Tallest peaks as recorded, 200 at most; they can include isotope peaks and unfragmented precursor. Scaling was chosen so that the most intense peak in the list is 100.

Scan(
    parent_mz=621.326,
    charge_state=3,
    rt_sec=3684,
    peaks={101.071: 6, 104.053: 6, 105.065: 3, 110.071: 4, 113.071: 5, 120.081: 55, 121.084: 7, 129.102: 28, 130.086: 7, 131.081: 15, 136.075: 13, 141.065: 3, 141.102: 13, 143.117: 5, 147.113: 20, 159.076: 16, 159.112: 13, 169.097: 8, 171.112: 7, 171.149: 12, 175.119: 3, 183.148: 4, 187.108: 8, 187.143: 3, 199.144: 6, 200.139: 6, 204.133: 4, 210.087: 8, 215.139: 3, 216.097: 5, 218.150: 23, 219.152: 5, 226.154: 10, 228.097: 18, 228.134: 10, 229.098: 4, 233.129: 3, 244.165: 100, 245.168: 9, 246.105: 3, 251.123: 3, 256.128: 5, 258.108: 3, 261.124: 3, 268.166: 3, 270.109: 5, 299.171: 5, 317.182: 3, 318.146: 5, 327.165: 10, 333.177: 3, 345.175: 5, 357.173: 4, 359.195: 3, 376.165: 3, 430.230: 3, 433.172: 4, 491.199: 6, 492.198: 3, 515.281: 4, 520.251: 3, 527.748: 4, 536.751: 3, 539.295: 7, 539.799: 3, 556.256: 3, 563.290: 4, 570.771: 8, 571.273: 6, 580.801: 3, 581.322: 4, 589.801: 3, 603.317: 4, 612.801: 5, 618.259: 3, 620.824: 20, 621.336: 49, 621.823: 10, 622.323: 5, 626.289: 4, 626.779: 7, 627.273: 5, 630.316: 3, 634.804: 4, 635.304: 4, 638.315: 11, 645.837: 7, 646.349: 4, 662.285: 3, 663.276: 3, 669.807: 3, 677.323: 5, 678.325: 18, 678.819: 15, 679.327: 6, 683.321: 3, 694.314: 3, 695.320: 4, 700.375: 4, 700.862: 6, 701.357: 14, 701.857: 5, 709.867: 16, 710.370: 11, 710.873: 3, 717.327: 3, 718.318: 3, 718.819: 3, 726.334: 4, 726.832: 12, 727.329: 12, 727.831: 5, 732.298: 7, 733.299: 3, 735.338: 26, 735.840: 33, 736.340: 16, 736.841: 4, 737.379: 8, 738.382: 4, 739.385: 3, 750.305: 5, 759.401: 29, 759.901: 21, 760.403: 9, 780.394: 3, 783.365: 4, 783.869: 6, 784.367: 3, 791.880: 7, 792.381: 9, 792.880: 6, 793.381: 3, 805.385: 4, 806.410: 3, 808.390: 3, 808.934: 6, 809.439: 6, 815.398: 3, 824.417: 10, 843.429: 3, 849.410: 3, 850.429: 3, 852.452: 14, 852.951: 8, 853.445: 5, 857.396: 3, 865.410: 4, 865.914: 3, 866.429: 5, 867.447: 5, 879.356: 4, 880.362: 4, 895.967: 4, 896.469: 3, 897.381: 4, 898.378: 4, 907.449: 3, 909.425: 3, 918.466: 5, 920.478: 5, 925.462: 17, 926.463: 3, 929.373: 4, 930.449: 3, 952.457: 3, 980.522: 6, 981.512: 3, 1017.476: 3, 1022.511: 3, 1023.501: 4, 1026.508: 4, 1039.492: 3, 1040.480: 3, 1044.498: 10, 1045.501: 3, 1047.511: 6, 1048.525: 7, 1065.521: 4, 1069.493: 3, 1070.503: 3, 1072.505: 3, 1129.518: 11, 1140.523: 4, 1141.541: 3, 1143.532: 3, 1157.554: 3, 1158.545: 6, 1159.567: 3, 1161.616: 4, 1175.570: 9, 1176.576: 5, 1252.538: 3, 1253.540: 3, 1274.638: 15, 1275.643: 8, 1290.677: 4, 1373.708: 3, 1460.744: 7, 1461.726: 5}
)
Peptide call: ASSVVQELQNKYGVDPK
Conf.: 0.98
Other possibilities: none
Modifications: none
Molecular formula: C81H132N22O28
Theoretical neutral mass: 1860.9581 Da
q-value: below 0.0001
Neutral mass: 1860.956 Da
Order not fixed by the main ion series: L8-Q9, N10-Y12, G13-V14
Explained peaks:
101.071: Q immonium
129.102: y1-H2O
130.086: y1-NH3
131.081: a2
136.075: Y immonium
141.065: b2-H2O
147.113: y1
159.076: b2
226.154: y2-H2O
228.097: b3-H2O
229.098: b3-H2O isotope
244.165: y2
245.168: y2 isotope
246.105: b3
317.182: a4
327.165: b4-H2O
345.175: b4
359.195: y3
515.281: y5
581.322: y10++
645.837: y11++
700.862: y12-H2O++
709.867: y12++
710.370: y12++ isotope
710.873: y12++ 2nd isotope
759.401: y13++
759.901: y13++ isotope
760.403: y13++ 2nd isotope
808.934: y14++
809.439: y14++ isotope
852.452: y15++
852.951: y15++ isotope
895.967: y16++
896.469: y16++ isotope
920.478: y8
925.462: b9-NH3
926.463: b9-NH3 isotope
1161.616: y10
1290.677: y11
Further peaks fit a co-eluting peptide: APMFDTSFINSQTSHDRNPDAK [z=4] - b2 169.097, y2 218.150, y3 333.177, y4 430.230, b6 663.276, y6 700.375, y7 815.398, b8 897.381, y8 952.457, y9 1039.492

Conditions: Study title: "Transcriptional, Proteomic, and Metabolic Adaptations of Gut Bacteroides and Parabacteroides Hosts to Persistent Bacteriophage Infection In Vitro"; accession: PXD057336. The protease used was trypsin. Data were collected with HCD fragmentation on Orbitrap Exploris 480.